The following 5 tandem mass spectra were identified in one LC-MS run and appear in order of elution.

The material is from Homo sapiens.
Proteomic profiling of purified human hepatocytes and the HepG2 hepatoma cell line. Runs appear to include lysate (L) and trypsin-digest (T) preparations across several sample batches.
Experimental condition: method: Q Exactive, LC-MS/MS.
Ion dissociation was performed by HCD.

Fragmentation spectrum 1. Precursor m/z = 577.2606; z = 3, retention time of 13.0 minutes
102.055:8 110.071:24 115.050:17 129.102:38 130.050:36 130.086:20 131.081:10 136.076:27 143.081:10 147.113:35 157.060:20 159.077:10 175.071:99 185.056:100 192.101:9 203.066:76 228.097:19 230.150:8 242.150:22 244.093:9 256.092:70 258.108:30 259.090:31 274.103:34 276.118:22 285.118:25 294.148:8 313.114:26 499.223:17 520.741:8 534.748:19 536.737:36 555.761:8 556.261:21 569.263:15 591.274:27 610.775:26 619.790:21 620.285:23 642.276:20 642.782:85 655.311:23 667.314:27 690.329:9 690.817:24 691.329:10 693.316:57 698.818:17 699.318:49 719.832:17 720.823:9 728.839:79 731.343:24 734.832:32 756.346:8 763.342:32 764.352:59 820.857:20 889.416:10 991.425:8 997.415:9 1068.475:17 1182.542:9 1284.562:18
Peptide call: DSAATTDEERQHLQE [90%]
Modifications: none
Monoisotopic mass: 1728.7551 Da
Explained intensity: 53%
Organism: Homo sapiens
Neutral mass: 1728.760 Da
Residues whose order the peaks leave open: D1-S2, T6-D7, E8-L13, Q14-E15
Peak labels: 276.12 y_2; 534.75 y_8 2+; 1284.56 y_10; 642.78 y_10 2+; 693.32 y_11 2+; 728.84 y_12 2+; 764.35 y_13 2+; 203.07 b_2; 274.10 b_3; 130.05 y_1-H2O; 258.11 y_2-H2O; 259.09 y_2-NH3; 719.83 y_12-H2O 2+; 185.06 b_2-H2O; 256.09 b_3-H2O; 175.07 a_2; 131.08 internal SA-CO; 143.08 internal AA; 159.08 internal SA; 242.15 internal LQ; 102.06 E immonium; 110.07 H immonium

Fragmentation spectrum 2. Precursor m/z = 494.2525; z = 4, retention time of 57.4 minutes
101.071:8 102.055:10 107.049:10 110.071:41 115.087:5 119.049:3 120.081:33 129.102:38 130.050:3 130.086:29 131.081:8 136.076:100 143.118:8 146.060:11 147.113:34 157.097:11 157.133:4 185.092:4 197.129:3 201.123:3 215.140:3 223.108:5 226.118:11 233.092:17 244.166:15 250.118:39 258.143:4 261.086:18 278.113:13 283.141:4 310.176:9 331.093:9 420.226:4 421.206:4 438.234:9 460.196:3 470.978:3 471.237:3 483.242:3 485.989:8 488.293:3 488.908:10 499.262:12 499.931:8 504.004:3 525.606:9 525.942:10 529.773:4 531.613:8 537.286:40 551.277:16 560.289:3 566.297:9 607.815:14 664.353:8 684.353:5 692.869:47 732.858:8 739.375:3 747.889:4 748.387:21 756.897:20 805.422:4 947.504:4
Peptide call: NYSPQGILHTRGPDQYK [99%]
Modifications: none
Monoisotopic mass: 1972.9755 Da
Explained intensity: 69%
Organism: Homo sapiens
Neutral mass: 1972.981 Da
Residues whose order the peaks leave open: N1-Y2, H9-D14
Peak labels: 147.11 y_1; 310.18 y_2; 438.23 y_3; 551.28 y_9 2+; 607.82 y_10 2+; 664.35 y_11 2+; 692.87 y_12 2+; 756.90 y_13 2+; 805.42 y_14 2+; 537.29 y_14 3+; 566.30 y_15 3+; 278.11 b_2; 129.10 y_1-H2O; 130.09 y_1-NH3; 420.23 y_3-H2O; 421.21 y_3-NH3; 684.35 y_12-NH3 2+; 747.89 y_13-H2O 2+; 748.39 y_13-NH3 2+; 261.09 b_2-NH3; 250.12 a_2; 157.10 internal SP-CO; 185.09 internal SP; 226.12 internal PQ; 283.14 internal PQG; 101.07 Q immonium; 110.07 H immonium; 136.08 Y immonium

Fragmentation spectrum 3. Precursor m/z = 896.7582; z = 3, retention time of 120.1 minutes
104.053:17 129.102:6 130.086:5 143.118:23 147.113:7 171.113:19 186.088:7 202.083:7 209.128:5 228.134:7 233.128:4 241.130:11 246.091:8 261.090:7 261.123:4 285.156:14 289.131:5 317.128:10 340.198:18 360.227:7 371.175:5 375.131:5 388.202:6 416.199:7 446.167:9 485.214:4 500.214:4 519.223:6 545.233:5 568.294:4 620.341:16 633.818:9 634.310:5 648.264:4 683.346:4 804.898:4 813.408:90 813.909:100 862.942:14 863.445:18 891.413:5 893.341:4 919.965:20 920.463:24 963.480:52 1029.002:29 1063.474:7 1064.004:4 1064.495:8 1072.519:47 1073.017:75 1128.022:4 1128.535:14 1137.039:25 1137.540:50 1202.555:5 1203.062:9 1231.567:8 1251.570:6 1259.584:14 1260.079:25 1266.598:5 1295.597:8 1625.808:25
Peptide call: VAGGMESMSNVPYVMNRGSTPYGGVK [99%]
Modifications: none
Monoisotopic mass: 2687.2506 Da
Explained intensity: 87%
Organism: Homo sapiens
Neutral mass: 2687.253 Da
Residues whose order the peaks leave open: V1-A2, P12-Y13, N16-T20, P21-Y22, G23-V25
Peak labels: 147.11 y_1; 360.23 y_4; 620.34 y_6; 568.29 y_11 2+; 633.82 y_12 2+; 683.35 y_13 2+; 1625.81 y_15; 813.41 y_15 2+; 862.94 y_16 2+; 919.97 y_17 2+; 963.48 y_18 2+; 1029.00 y_19 2+; 1072.52 y_20 2+; 1137.04 y_21 2+; 1202.56 y_22 2+; 1259.58 y_24 2+; 171.11 b_2; 228.13 b_3; 285.16 b_4; 416.20 b_5; 545.23 b_6; 129.10 y_1-H2O; 130.09 y_1-NH3; 804.90 y_15-NH3 2+; 1064.00 y_20-NH3 2+; 1128.02 y_21-H2O 2+; 1128.54 y_21-NH3 2+; 143.12 a_2; 388.20 a_5; 186.09 internal AGG; 202.08 internal SN; 233.13 internal PY-CO; 246.09 internal MN; 261.09 internal ME; 261.12 internal PY; 317.13 internal AGGM; 375.13 internal GGME; 104.05 M immonium; 813.91 y_15 2+ isotope; 863.45 y_16 2+ isotope; 920.46 y_17 2+ isotope; 1073.02 y_20 2+ isotope; 1137.54 y_21 2+ isotope; 1203.06 y_22 2+ isotope; 1260.08 y_24 2+ isotope

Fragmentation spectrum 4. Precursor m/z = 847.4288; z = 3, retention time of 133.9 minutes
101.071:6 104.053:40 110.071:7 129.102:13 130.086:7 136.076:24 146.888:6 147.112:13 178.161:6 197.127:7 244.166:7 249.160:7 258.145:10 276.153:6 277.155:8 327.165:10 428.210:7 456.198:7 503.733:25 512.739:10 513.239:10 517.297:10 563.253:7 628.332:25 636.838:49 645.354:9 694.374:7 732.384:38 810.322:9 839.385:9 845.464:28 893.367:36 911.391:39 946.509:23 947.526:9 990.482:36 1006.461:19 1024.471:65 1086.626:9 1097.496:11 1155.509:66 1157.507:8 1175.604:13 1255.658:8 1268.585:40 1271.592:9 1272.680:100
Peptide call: DAGVHSGDATLMLPTQTISQGAIEK [99%]
Modifications: none
Monoisotopic mass: 2539.2588 Da
Explained intensity: 83%
Organism: Homo sapiens
Neutral mass: 2539.265 Da
Residues whose order the peaks leave open: D1-A9, T15-Q16, G21-I23
Peak labels: 147.11 y_1; 276.15 y_2; 517.30 y_5; 645.35 y_6; 732.38 y_7; 845.46 y_8; 946.51 y_9; 1175.60 y_11; 1272.68 y_12; 636.84 y_12 2+; 810.32 b_9; 911.39 b_10; 456.20 b_10 2+; 1024.47 b_11; 512.74 b_11 2+; 1155.51 b_12; 1268.59 b_13; 129.10 y_1-H2O; 130.09 y_1-NH3; 258.15 y_2-H2O; 628.33 y_6-NH3; 1255.66 y_12-NH3; 893.37 b_10-H2O; 1006.46 b_11-H2O; 503.73 b_11-H2O 2+; 839.39 b_17-H2O 2+; 327.17 internal PTQ; 428.21 internal PTQT; 101.07 Q immonium; 104.05 M immonium; 110.07 H immonium; 513.24 b_11 2+ isotope

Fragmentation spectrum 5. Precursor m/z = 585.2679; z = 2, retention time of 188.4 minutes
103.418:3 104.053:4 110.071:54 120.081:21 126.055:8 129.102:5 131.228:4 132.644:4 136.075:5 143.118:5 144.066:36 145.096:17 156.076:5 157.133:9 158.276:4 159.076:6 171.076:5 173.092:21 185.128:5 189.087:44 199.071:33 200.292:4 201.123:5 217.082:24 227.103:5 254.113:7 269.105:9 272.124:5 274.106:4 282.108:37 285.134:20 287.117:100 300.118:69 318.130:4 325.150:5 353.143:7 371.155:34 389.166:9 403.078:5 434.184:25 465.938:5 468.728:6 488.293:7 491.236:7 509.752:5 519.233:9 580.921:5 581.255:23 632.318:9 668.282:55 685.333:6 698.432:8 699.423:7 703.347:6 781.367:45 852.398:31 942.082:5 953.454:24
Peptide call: DTTALSFFHM [99%]
Modifications: none
Monoisotopic mass: 1168.5223 Da
Explained intensity: 74%
Organism: Homo sapiens
Neutral mass: 1168.521 Da
Residues whose order the peaks leave open: D1-T2, H9-M10
Peak labels: 287.12 y_2; 434.18 y_3; 581.26 y_4; 668.28 y_5; 781.37 y_6; 852.40 y_7; 953.45 y_8; 217.08 b_2; 318.13 b_3; 389.17 b_4; 269.11 y_2-H2O; 199.07 b_2-H2O; 300.12 b_3-H2O; 371.16 b_4-H2O; 189.09 a_2; 145.10 internal TA-CO; 157.13 internal AL-CO; 173.09 internal TA; 185.13 internal AL; 201.12 internal LS; 285.13 internal FH; 519.23 internal SFFH; 104.05 M immonium; 110.07 H immonium; 120.08 F immonium